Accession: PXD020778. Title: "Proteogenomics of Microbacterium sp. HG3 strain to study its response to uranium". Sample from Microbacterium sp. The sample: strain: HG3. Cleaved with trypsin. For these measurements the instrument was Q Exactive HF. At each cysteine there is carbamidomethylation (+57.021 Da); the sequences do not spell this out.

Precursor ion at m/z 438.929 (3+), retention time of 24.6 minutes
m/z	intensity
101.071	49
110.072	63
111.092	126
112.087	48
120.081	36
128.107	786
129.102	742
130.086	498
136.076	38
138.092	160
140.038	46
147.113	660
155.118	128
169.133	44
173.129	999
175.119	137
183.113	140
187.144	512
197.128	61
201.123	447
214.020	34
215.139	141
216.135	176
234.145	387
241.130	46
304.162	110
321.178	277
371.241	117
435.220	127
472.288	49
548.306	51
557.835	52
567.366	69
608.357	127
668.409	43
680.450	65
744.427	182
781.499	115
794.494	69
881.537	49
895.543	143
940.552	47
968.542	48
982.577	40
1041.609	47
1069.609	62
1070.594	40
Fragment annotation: 147.113 = y1 +K, 234.145 = y2 +S, 321.178 = y3 +S, 435.220 = y4 +N, 548.306 = y5 +L, 744.427 = y7 +PV, 557.835 = y10(2+) +LTR, 608.357 = y11(2+) +T, 201.123 = b2 +VT, 668.409 = b6, 129.102 = y1-18, 130.086 = y1-17, 216.135 = y2-18, 183.113 = b2-18, 173.129 = a2, 169.133 = int. PV-28, 187.144 = int. TL-28, 197.128 = int. PV, 215.139 = int. TL, 371.241 = int. LTR, 472.288 = int. TLTR, 112.087 = imm(R-17)
Proposed peptides:
#1 VTLTRPVLNSSK, tentative, 50%
#2 VTLTRPVINSSK, tentative, 50%
I/L variants: identical fragment masses.
Measured neutral mass: 1313.765 Da